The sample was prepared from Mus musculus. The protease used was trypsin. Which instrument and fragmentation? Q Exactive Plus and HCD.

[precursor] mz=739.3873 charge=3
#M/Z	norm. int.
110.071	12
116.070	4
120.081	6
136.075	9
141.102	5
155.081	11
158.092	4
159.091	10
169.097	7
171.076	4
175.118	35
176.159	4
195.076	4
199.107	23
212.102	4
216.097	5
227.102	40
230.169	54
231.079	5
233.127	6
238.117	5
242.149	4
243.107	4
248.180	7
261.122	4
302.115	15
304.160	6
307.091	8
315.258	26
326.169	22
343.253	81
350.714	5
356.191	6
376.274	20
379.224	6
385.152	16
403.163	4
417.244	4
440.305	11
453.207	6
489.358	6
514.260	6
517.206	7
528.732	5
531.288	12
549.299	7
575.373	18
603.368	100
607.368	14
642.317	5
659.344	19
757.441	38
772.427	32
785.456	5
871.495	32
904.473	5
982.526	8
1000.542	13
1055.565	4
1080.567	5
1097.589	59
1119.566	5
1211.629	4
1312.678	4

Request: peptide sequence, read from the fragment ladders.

In neutral form, the 3+ precursor at m/z 739.3873 has a mass of 2215.140 Da.

The y series is read from the C-terminus and starts from water plus a proton (19.018):
y1 175.118: +156.100 = R
y2 304.160: +129.042 = E
y3 417.244: +113.084 = L/I
y4 531.288: +114.044 = N
y5 659.344: +128.056 = Q
y6 772.427: +113.083 = L/I
y7 871.495: +99.068 = V
y8 1000.542: +129.047 = E
y9 1097.589: +97.047 = P
y10 1211.629: +114.040 = N
y11 1312.678: +101.049 = T
From the end of the y ladder to the whole peptide (MH+): 903.47 = a gap (residues unknown)

Starting from a proton (1.007), the b series reads from the N-terminus:
b1 343.253: +342.246 = L/I with the terminal +229.16
b2 440.305: +97.052 = P
b3 603.368: +163.063 = Y
b5 757.441: +154.073 = a gap that could be G + P
b6 904.473: +147.032 = M(+15.99)
b8 1119.566: +215.093 = a gap that could be N + T, or Q + S

Sequence with mass gaps: [+229.1629]-LPY(154.073 Da)M[+15.9949]TNPEVLQNLER. I and L are not distinguished.

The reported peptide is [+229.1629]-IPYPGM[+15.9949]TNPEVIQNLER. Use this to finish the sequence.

- PG: calculated 154.074, observed 154.073
Its calculated mass is 2215.151 Da, and the precursor gives 2215.140.

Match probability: 99%
Peak assignments: 136.08 is Y immonium | 155.08 is PG internal | 158.09 is y1-NH3 | 175.12 is y1 | 199.11 is PE-CO internal | 212.10 is NP internal | 216.10 is TN internal | 227.10 is PE internal | 230.17 is tag ion | 233.13 is PY-CO internal | 242.15 is IQ internal | 243.11 is QN internal | 261.12 is PY internal | 302.12 is PGM[+15.9949] internal | 304.16 is y2 | 315.26 is a1 | 326.17 is PEV internal | 343.25 is b1 | 356.19 is IQN internal | 403.16 is PGM[+15.9949]T internal | 417.24 is y3 | 440.31 is b2 | 514.26 is y4-NH3 | 517.21 is PGM[+15.9949]TN internal | 531.29 is y4 | 549.30 is y9^2 | 575.37 is a3 | 603.37 is b3 | 642.32 is y5-NH3 | 659.34 is y5 | 757.44 is b5 | 772.43 is y6 | 871.50 is y7 | 904.47 is b6 | 982.53 is y8-H2O | 1000.54 is y8 | 1055.57 is b8-CH4SO | 1080.57 is y9-NH3 | 1097.59 is y9 | 1119.57 is b8 | 1211.63 is y10 | 1312.68 is y11